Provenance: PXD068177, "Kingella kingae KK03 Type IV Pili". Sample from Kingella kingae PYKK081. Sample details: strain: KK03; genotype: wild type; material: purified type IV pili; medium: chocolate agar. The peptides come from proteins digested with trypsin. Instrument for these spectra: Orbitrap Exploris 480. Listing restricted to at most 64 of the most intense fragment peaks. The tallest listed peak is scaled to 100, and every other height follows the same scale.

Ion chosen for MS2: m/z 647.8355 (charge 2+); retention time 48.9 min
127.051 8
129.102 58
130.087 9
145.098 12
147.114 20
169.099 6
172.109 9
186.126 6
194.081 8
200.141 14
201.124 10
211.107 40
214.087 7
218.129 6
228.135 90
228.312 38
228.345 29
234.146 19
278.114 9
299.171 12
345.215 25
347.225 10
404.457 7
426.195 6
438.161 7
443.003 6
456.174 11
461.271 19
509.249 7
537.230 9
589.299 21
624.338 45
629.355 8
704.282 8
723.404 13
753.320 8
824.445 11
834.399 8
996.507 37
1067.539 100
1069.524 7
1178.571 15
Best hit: VQAGDTVYNISK
Confidence: very high, 99%
Modified residues: none | Molecular formula: C56H91N15O20 | Mass error: -0.0 ppm | Share of listed intensity explained: 70% | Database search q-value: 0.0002 | Protein match: Muramidase-2 (NCTC10529_00809, A0AAX2J2M1) | Taxon: Kingella kingae
Ions assigned:
y1 +K 147.114
y2 +S 234.146
y3 +I 347.225
y4 +N 461.271
y5 +Y 624.338
y6 +V 723.404
y7 +T 824.445
y9 +GD 996.507
y10 +A 1067.539
b2 +VQ 228.135
b3 +A 299.171
b8 834.399
y1-H2O 129.102
y1-NH3 130.087
y11-NH3 1178.571
y11-H2O^2+ 589.299
b2-NH3 211.107
a2 200.141
int(TV) 201.124
int(YN) 278.114